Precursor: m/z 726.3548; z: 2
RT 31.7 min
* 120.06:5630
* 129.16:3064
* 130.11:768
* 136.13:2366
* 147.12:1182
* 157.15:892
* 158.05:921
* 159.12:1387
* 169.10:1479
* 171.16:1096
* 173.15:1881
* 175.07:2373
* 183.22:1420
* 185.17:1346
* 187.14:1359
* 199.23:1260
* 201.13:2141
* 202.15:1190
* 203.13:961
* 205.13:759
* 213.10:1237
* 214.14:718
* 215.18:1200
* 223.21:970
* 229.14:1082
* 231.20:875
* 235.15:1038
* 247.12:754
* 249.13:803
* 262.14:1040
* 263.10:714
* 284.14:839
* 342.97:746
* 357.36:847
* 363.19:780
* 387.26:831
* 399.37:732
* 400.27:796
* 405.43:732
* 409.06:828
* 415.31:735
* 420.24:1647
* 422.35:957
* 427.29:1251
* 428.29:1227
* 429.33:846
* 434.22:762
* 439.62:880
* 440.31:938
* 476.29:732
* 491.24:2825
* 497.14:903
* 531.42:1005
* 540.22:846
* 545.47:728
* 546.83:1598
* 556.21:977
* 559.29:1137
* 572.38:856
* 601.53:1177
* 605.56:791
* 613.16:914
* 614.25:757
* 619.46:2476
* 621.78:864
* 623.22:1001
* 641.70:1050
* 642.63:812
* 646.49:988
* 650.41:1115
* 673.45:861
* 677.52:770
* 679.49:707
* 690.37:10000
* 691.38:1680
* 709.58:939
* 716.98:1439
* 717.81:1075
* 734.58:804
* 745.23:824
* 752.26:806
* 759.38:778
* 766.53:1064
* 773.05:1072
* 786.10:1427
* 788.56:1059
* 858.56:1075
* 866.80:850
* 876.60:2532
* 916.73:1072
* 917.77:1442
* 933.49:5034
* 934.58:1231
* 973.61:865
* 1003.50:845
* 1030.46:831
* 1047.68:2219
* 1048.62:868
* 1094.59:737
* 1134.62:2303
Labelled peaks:
y1 +R: 175.07
y2 +S: 262.14
y3 +T: 363.19
y4 +G: 420.24
y5 +A: 491.24
y6 +Q: 619.46
y7 +A: 690.37
y8 +W: 876.60
y9 +G: 933.49
y10 +N: 1047.68
y11 +S: 1134.62
b2 +LG: 171.16
b4 +FS: 405.43
y1-H2O: 157.15
b4-H2O: 387.26
b6-NH3: 559.29
F immonium: 120.06
W immonium: 159.12
y7 isotope: 691.38
y9 isotope: 934.58
y10 isotope: 1048.62
Best candidate: LGFSNGWAQAGTSR (almost certain)
Molecular formula: C63H94N20O20; Error: -0.2 ppm; Explained intensity: 37%; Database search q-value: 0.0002; Source protein: Large ribosomal subunit protein uL6 (rplF, P57576); Neutral mass: 1450.695 Da; Stretches of unproven order: L1-G2

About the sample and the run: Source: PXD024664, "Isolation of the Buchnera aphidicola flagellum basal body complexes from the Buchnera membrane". Sample species: Buchnera aphidicola str. APS (Acyrthosiphon pisum). Sample conditions: strain: APS (symbiont of Acyrthosiphon pisum); material: Buchnera cells isolated from pea aphids; host: Acyrthosiphon pisum line LSR1, 4th instar. Proteins were digested with trypsin. The instrument was Orbitrap Fusion. Fragment m/z values are accurate only to about 0.5.